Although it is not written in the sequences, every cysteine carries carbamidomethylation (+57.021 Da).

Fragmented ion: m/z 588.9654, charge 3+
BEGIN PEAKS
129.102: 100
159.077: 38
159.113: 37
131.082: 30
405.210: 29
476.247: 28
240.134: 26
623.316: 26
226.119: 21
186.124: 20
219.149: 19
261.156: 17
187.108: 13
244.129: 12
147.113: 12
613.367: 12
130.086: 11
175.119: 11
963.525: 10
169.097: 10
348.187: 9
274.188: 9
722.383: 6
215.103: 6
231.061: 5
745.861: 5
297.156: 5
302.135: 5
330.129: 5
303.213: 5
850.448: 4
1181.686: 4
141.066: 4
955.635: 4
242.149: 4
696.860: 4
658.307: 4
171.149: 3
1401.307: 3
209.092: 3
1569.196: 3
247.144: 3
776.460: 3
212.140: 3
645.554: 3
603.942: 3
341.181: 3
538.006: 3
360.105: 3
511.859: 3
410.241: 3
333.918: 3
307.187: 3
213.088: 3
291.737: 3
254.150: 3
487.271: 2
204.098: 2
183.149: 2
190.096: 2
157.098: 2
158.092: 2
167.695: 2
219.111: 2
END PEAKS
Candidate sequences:
  ASVDDEGKLQVFAGSNK 99%
Modifications: none
Monoisotopic mass: 1763.8690 Da
Bond coverage: 11 of 16
Precursor neutral mass: 1763.874 Da
Order not fixed by the main ion series: A1-S2, V3-D4, D5-K8
Interpreted peaks: 129.102 [y1-H2O+]; 130.086 [y1-NH3+]; 131.082 [y2++]; 141.066 [b2-H2O+]; 147.113 [y1+]; 159.077 [b2+]; 159.113 [internal SV-CO]; 169.097 [internal SV-H2O]; 186.124 [internal GK]; 187.108 [internal SV]; 215.103 [internal VD]; 219.111 [internal FA]; 219.149 [internal VF-CO]; 231.061 [internal DD]; 240.134 [b3-H2O+]; 242.149 [internal LQ]; 244.129 [y2-NH3+]; 247.144 [internal VF]; 261.156 [y2+]; 302.135 [internal SVD]; 330.129 [internal VDD]; 348.187 [y3+]; 360.105 [internal DDE]; 405.210 [y4+]; 476.247 [y5+]; 623.316 [y6+]; 696.860 [y13++]; 722.383 [y7+]; 745.861 [y14-NH3++]; 850.448 [y8+]; 963.525 [y9+]

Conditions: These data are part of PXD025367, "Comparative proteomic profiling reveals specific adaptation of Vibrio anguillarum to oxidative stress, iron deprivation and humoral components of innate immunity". This sample is of Vibrio anguillarum origin. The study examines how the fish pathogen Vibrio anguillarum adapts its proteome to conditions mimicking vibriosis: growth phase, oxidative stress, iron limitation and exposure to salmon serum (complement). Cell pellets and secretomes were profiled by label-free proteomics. Enzyme used for proteolysis: trypsin. Recorded with HCD fragmentation (instrument: Q Exactive).